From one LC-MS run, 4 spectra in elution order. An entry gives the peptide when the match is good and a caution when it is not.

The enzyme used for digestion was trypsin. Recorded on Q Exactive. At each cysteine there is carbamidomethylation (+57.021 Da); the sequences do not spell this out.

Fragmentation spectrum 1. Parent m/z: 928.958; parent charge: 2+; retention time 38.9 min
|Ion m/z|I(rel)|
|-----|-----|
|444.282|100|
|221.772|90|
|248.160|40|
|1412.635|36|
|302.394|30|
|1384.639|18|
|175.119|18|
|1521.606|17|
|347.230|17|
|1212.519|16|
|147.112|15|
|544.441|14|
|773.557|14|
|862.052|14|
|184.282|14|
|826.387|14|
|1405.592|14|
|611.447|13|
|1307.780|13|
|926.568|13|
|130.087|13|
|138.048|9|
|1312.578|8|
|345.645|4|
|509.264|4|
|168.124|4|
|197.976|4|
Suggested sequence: RPVSCPECPEVTPVTK isolated at M+1
Match confidence: probable, 90%
Theoretical neutral mass: 1854.8968 Da; Explained intensity: 47%
Annotated peaks:
y_1 +K 147.112
y_2 +T 248.160
y_3 +V 347.230
y_4 +P 444.282
b_7 826.387
b_10 +CPE 1212.519
b_12 +VT 1412.635
y_1-NH3 130.087
a_12 1384.639

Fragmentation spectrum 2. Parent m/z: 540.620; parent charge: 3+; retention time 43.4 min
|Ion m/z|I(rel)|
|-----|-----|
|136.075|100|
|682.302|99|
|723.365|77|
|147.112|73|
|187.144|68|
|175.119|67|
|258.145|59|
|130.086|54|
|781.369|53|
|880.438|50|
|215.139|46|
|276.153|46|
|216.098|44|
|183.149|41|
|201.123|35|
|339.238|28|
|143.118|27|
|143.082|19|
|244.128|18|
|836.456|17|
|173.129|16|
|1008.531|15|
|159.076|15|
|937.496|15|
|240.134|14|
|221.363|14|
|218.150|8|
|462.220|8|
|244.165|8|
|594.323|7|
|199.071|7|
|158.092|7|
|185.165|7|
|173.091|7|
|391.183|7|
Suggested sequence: TNNAPIKVVGYADEK isolated at M+1
Match confidence: secure, 98%
Theoretical neutral mass: 1617.8362 Da; Explained intensity: 55%
Annotated peaks:
y_1 +K 147.112
y_2 +E 276.153
y_3 +D 391.183
y_4 +A 462.220
y_6 +GY 682.302
y_7 +V 781.369
y_8 +V 880.438
y_9 +K 1008.531
b_2 +TN 216.098
y_1-NH3 130.086
y_2-H2O 258.145
b_2-NH3 199.071
internal PIK 339.238
Imm-Y 136.075

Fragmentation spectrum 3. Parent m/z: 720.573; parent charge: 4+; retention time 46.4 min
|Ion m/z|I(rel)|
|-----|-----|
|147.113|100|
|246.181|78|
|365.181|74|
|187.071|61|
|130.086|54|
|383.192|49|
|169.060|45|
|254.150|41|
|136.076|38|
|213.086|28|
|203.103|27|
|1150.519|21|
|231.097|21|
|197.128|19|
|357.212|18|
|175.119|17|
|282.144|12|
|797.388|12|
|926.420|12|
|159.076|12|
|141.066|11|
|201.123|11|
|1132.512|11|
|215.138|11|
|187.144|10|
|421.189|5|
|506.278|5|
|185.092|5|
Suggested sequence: EGLTETTYRDAGM(ox)SAQSHEYCVEVK isolated at M+2
Match confidence: probable, 90%
Theoretical neutral mass: 2876.2593 Da; Explained intensity: 80%
Annotated peaks:
y_1 +K 147.113
y_2 +V 246.181
y_6 797.388
y_7 +E 926.420
y_9 +SH 1150.519
b_2 +EG 187.071
y_1-NH3 130.086
y_3-H2O 357.212
y_9-H2O 1132.512
b_2-H2O 169.060
b_3-H2O 282.144
b_4-H2O 383.192
a_2 159.076
internal TT-H2O 185.092
internal LT-CO 187.144
internal LT-H2O 197.128
internal TT 203.103
internal TE-H2O 213.086
internal LT 215.138
internal TE 231.097
Imm-Y 136.076

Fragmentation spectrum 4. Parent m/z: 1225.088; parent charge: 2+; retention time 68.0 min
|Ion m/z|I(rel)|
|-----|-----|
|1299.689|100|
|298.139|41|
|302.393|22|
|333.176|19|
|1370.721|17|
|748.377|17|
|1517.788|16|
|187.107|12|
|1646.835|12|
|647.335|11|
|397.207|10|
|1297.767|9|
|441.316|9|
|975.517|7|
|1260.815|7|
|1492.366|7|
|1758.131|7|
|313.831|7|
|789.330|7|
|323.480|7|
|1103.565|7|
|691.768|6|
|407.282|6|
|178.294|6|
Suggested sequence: DVTVEGSN(deam)EFAPVQNLTGSAVGQ(deam)K
Match confidence: favoured, 80%
Annotated peaks:
y_3 +GQ(deam)K 333.176
y_7 647.335
y_8 +T 748.377
y_10 +NL 975.517
y_11 +Q 1103.565
y_13 +PV 1299.689
y_14 +A 1370.721
y_15 +F 1517.788
y_16 +E 1646.835
b_3-H2O 298.139
b_4-H2O 397.207
a_2 187.107